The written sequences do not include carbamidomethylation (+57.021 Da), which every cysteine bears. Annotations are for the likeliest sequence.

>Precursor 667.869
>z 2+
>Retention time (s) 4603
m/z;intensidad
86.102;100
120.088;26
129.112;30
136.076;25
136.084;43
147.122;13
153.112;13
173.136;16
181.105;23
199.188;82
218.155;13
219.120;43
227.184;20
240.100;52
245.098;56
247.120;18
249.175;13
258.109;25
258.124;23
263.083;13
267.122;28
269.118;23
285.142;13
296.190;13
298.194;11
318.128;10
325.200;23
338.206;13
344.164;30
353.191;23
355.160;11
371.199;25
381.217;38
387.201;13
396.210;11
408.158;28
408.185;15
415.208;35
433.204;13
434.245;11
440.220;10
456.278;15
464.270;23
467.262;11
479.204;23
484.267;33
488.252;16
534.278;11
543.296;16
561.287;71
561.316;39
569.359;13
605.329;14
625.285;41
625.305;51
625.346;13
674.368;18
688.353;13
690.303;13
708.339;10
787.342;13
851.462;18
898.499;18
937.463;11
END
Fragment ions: 218.155: y2 +AK; 381.217: y3 +Y; 625.305: y5 +PM[Oxidation]; 851.462: y7 +LI; 227.184: b2 +II; 484.267: b4 +EQ; 561.316: y5-CH4SO; 338.206: b3-H2O; 467.262: b4-NH3; 199.188: a2; 136.076: immonium Y
Assignment: IIEQLIPM[Oxidation]YAK
Confidence: 99%
Alternative assignments: none found
Modifications: oxidation on M8
Molecular formula: C62H103N13O17S
Explained intensity: 22%
Cleavages seen: 5 of 10
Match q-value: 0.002
From protein: NADH-quinone oxidoreductase subunit D (nuoD, O25853)
Position in protein: 287-297
Measured neutral mass: 1333.723 Da
Order taken from the database: E3-Q4, P7-M8, A10-K11

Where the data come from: Sample details: organism: Helicobacter pylori. The digest was prepared with trypsin.